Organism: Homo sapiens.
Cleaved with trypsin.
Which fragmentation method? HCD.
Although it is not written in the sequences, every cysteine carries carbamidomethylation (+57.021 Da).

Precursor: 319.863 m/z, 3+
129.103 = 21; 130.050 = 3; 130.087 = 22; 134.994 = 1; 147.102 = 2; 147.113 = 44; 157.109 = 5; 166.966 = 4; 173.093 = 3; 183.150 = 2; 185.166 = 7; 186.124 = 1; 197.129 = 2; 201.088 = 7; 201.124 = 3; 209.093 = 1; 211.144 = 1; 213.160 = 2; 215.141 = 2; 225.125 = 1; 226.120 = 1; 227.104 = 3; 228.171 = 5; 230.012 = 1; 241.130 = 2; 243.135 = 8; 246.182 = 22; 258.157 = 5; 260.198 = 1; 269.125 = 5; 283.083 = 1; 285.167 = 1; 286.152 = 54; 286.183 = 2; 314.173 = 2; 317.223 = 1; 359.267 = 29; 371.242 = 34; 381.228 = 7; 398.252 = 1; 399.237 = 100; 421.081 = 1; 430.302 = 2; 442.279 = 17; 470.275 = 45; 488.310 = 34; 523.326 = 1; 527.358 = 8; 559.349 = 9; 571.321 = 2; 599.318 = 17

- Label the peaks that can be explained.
  129.103 [y1-H2O], 130.087 [y1-NH3], 147.113 [y1], 173.093 [internal AE-CO], 185.166 [internal LV-CO], 201.088 [internal AE], 213.160 [internal LV], 215.141 [internal EL-CO], 225.125 [internal EL-H2O], 228.171 [y2-H2O], 243.135 [internal EL], 246.182 [y2], 258.157 [a2], 269.125 [b2-NH3], 286.152 [b2], 314.173 [internal ELA], 359.267 [y3], 371.242 [a3], 381.228 [b3-H2O], 399.237 [b3], 442.279 [a4], 470.275 [b4], 488.310 [y4], 559.349 [y5], 571.321 [a5], 599.318 [b5]

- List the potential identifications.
  RELAELVK [almost certain]